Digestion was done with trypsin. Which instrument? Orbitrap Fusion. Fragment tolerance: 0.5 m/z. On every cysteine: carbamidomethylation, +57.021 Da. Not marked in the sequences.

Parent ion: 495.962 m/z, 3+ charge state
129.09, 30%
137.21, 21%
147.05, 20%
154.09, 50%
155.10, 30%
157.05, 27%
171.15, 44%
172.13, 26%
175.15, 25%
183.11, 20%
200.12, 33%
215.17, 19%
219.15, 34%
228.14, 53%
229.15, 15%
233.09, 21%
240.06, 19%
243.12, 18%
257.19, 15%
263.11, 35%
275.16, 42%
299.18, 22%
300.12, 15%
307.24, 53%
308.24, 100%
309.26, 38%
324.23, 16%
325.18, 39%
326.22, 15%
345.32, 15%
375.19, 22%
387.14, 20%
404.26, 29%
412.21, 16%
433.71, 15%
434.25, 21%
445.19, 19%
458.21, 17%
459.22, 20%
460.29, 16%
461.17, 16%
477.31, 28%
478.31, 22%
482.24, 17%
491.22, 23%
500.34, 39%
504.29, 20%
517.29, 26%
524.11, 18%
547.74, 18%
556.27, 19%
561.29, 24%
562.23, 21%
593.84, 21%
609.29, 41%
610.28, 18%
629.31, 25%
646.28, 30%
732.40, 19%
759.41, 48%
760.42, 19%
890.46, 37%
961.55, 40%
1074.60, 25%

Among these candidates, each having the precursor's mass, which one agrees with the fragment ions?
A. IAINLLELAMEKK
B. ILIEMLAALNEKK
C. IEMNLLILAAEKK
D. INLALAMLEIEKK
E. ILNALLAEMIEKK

Select D (INLALAMLEIEKK). Tally of matched b and y ions: 6 for A, 4 for B, 5 for C, 11 for D and 8 for E.

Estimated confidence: 99%
Explained peaks: y1-H2O+ at 129.09, y1+ at 147.05, a2+ at 200.12, b2+ at 228.14, y2-H2O+ at 257.19, y2+ at 275.16, b6++ at 299.18, y3-NH3+ at 387.14, y3+ at 404.26, b4+ at 412.21, y4+ at 517.29, y5-NH3+ at 629.31, y5+ at 646.28, y6+ at 759.41, y6+ isotope at 760.42, y7+ at 890.46, y8+ at 961.55, y9+ at 1074.60